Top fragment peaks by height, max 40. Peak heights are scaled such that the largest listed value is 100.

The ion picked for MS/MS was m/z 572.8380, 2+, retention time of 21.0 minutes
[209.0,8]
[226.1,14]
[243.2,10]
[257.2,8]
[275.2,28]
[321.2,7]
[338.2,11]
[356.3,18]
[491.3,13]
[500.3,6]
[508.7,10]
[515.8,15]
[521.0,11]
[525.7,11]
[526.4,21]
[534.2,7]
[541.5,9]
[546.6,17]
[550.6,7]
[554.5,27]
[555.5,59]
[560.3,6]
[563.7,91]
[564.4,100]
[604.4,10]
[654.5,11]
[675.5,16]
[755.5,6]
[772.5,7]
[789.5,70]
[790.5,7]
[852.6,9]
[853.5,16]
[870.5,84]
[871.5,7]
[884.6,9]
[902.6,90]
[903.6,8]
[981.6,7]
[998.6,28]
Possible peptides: {"NKLNALTDKK": "99%"}
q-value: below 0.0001 | Taxon: Staphylococcus aureus | Neutral mass: 1143.661 Da
Identified fragments:
y2 +KK 275.2
y4 +TD 491.3
y5 +L 604.4
y6 +A 675.5
y7 +N 789.5
y8 +L 902.6
y9++ +K 515.8
b2 +NK 243.2
b3 +L 356.3
b5 +NA 541.5
b6 +L 654.5
b7 +T 755.5
b8 +D 870.5
b9 +K 998.6
y2-H2O 257.2
y7-NH3 772.5
y8-H2O 884.6
b2-NH3 226.1
b3-H2O 338.2
b8-NH3 853.5
b9-NH3 981.6
precursor-H2O++ 563.7
y7 M+1 790.5
b8 M+1 871.5
y8 M+1 903.6

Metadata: The sample material stems from Staphylococcus aureus subsp. aureus str. Newman. The protease here was trypsin. Note that fragmentation was by CID. Fragment masses are of low resolution, good to about 0.5 m/z.